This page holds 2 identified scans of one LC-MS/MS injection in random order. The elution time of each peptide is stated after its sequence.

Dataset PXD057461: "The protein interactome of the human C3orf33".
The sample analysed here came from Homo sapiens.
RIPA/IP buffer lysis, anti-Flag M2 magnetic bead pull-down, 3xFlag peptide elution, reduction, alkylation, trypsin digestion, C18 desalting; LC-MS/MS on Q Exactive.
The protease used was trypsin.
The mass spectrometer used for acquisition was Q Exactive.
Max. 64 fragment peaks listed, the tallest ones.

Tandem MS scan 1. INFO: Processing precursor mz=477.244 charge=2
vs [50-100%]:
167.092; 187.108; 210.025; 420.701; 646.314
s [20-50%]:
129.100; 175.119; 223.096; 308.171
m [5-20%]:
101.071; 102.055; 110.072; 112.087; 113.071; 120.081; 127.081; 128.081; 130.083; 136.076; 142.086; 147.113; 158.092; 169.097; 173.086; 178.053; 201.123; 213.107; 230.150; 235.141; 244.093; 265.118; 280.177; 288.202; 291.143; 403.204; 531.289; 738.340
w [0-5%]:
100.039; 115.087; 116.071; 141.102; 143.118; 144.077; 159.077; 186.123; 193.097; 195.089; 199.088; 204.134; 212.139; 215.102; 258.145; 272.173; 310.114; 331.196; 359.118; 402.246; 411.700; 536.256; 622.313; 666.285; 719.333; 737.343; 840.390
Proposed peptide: IH[Carbamidomethyl]DENLR
Certainty: probable, 90%
Explained peaks: y6^2 = 420.701; y5 = 646.314; y1 = 175.119; b2 = 308.171; immonium H = 110.072; y4 = 531.289; y1-17 = 158.092; y2 = 288.202; a2 = 280.177; immonium E = 102.055; immonium R-17 = 112.087; y3 = 402.246; y6 = 840.390; y6-18^2 = 411.700; int DEN = 359.118; b5 = 666.285
Eluted at 10.1 min

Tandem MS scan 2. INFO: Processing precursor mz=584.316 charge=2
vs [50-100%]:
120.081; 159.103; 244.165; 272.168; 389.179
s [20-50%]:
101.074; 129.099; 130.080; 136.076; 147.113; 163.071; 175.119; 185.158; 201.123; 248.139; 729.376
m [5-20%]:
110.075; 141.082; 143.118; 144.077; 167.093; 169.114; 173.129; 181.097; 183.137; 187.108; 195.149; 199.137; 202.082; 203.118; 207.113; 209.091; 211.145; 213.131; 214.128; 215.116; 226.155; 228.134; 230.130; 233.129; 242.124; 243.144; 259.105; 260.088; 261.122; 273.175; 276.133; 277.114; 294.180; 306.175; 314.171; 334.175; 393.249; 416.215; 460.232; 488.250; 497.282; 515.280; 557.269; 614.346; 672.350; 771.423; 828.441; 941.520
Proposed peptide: EPLVDVVD[Carbamidomethyl]PK
Certainty: probable, 90%
Explained peaks: y2 = 244.165; y6 = 729.376; y1 = 147.113; y3 = 416.215; b2-18 = 209.091; y2-18 = 226.155; y4 = 515.280; y5 = 614.346; y8 = 941.520; y7 = 828.441
Eluted at 37.6 min